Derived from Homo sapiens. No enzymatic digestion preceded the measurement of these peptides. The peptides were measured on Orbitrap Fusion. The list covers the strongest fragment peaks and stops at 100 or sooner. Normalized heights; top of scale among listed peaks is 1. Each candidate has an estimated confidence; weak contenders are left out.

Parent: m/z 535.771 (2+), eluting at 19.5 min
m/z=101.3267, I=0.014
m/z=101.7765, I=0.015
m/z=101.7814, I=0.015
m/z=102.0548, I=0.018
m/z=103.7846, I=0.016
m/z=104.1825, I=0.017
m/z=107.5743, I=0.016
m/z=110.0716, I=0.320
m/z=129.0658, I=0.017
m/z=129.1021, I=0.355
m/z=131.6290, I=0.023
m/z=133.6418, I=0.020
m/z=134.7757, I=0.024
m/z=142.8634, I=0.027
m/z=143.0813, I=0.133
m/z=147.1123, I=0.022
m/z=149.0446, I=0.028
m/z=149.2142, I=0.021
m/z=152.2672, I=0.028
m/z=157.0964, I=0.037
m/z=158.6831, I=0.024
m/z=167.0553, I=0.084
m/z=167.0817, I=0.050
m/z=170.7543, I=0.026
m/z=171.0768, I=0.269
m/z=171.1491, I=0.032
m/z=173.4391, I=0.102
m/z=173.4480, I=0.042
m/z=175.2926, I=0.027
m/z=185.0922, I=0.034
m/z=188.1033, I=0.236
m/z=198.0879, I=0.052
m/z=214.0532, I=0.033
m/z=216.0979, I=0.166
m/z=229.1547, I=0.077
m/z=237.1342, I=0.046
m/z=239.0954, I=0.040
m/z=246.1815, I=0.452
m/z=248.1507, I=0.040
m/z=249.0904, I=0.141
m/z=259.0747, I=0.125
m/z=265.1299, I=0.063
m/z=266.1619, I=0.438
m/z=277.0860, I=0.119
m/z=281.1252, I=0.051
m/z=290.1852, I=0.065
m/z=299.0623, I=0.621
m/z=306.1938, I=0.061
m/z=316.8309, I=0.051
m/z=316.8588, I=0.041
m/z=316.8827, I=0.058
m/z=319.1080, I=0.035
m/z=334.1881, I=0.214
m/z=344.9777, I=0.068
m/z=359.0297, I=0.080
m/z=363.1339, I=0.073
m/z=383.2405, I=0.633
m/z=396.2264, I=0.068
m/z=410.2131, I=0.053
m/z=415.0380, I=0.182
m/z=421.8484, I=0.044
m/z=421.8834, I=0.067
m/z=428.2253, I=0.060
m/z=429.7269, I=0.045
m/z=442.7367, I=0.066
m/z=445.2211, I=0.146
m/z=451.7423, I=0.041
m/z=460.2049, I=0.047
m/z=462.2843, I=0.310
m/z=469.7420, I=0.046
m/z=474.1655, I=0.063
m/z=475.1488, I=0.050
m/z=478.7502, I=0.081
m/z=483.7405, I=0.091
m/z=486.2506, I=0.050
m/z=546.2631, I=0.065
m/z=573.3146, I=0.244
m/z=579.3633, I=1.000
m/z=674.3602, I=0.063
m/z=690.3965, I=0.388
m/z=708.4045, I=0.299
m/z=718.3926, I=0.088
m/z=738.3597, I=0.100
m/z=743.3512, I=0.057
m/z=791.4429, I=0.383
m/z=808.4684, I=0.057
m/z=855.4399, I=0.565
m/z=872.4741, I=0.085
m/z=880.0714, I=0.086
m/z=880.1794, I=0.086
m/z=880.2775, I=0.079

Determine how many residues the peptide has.
The peptide has 9 residues.

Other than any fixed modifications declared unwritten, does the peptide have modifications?
Yes, namely oxidation on M3.

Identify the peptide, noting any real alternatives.
1) NTM(ox)EPVHKV (confidence 99%)

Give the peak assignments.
{"imm. E": 102.0548, "imm. H": 110.0716, "a2": 188.1033, "b2-H2O": 198.0879, "b2": 216.0979, "y2-NH3": 229.1547, "internal VH": 237.1342, "y2": 246.1815, "internal TM(ox)": 249.0904, "internal M(ox)E-H2O": 259.0747, "internal HK": 266.1619, "internal M(ox)E": 277.0860, "y5²⁺": 290.1852, "internal PVH": 334.1881, "b3": 363.1339, "y3": 383.2405, "y7-CH4SO²⁺": 396.2264, "y7²⁺": 428.2253, "internal PVHK": 462.2843, "y8-H2O²⁺": 469.7420, "b4-H2O": 474.1655, "b4-NH3": 475.1488, "y8²⁺": 478.7502, "y5": 579.3633, "y6-H2O": 690.3965, "y6": 708.4045, "y7-CH4SO": 791.4429, "y7": 855.4399}